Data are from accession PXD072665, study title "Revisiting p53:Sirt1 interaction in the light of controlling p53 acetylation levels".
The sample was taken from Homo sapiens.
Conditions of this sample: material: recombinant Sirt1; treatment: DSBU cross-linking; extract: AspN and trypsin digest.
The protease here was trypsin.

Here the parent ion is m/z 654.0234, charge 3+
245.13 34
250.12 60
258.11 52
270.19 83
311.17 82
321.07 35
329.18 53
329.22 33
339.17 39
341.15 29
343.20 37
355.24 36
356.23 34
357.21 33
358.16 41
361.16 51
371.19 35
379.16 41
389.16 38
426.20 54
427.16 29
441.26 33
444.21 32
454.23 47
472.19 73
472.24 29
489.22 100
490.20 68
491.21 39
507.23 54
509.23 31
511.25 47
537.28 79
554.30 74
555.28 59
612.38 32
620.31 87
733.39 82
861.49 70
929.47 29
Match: KDINTIEDAVKLLQECK [99%]
Mods: none | Formula: C84H146N22O29S | Calculated monoisotopic mass: 1959.0347 Da | Precursor error: +7.0 ppm | Bonds covered: 9 of 16 | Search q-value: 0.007 | Species: Homo sapiens | Order taken from the database: K1-I3, N4-I6, E7-D8, A9-V10, C16-K17
Ion assignments:
245.13 34 ?
250.12 60 y2
258.11 52 int(QE)
270.19 83 ?
311.17 82 int(INT-H2O)
321.07 35 ?
329.18 53 int(INT)
329.22 33 a3
339.17 39 ?
341.15 29 ?
343.20 37 b6++
355.24 36 int(LLQ)
356.23 34 ?
357.21 33 b3
358.16 41 int(IED)
361.16 51 y3-H2O
371.19 35 int(LQE)
379.16 41 y3
389.16 38 ?
426.20 54 ?
427.16 29 ?
441.26 33 ?
444.21 32 int(DINT)
454.23 47 b4-NH3
472.19 73 ?
472.24 29 ?
489.22 100 y4-H2O
490.20 68 y4-NH3
491.21 39 ?
507.23 54 y4
509.23 31 ?
511.25 47 ?
537.28 79 ?
554.30 74 b5-H2O
555.28 59 b5-NH3
612.38 32 ?
620.31 87 y5
733.39 82 y6
861.49 70 y7
929.47 29 b8